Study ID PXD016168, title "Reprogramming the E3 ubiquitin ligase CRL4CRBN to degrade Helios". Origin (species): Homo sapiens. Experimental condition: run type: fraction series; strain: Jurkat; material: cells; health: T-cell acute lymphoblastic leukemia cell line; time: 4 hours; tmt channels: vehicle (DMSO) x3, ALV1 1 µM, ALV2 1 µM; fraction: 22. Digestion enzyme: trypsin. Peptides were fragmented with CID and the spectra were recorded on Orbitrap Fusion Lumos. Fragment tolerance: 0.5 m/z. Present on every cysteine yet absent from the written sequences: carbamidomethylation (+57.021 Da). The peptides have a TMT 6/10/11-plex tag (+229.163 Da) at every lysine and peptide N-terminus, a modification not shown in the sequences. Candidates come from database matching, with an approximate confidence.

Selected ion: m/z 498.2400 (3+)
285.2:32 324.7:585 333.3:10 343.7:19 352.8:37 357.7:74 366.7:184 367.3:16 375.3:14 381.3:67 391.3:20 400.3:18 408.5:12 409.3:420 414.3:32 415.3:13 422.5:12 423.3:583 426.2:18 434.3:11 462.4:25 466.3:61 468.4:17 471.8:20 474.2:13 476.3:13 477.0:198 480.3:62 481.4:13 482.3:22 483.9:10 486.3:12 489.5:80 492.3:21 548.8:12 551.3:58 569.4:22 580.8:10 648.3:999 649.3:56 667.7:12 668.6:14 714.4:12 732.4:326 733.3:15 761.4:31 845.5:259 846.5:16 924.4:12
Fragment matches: 391.3 (y3); 648.3 (y5); 324.7 (y5(2+)); 761.4 (y6); 381.3 (y6(2+)); 482.3 (b2); 569.4 (b3); 285.2 (b3(2+)); 732.4 (b4); 366.7 (b4(2+)); 845.5 (b5); 423.3 (b5(2+)); 414.3 (b5-H2O(2+)); 492.3 (precursor-H2O(3+)); 649.3 (y5 13C); 733.3 (b4 13C); 846.5 (b5 13C)
Plausible peptides:
1. HDSYIPCSER (high, 99%)
Formula: C60[13C]4H98N17[15N]O21S
Error: +0.2 ppm
Share of listed intensity explained: 71%
Bonds covered: 5 of 9
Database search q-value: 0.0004
Protein: ARF GTPase-activating protein GIT2 (GIT2, Q14161)